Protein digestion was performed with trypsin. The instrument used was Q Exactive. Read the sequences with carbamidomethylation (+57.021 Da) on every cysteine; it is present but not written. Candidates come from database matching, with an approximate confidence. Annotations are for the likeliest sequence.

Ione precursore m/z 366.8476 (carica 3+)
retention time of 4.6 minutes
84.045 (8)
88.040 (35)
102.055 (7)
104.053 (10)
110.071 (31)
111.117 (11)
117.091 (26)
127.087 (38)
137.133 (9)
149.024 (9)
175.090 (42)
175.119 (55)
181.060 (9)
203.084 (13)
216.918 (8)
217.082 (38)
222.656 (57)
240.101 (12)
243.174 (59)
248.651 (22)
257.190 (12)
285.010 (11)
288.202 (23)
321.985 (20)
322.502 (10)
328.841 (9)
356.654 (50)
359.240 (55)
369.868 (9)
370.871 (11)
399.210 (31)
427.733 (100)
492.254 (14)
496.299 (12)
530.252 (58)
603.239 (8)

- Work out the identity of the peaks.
  175.119 [y1 +R], 288.202 [y2 +I], 359.240 [y3 +A], 496.299 [y4 +H], 248.651 [y4^2], 427.733 [y7^2 +SRD], 492.254 [y8^2 +E], 603.239 [b5], 88.040 [a1], 217.082 [a2], 84.045 [immonium E-18], 102.055 [immonium E], 110.071 [immonium H]

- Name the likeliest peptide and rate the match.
  DESRDHAIR - 0.99

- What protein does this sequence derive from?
  TetR-family transcriptional regulator (FRAAL1219, Q0RRD9), residues 17 to 25.

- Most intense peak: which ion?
  At m/z 427.733 the ion is y7^2, which denotes the last 7 residues (SRDHAIR), charge 2+.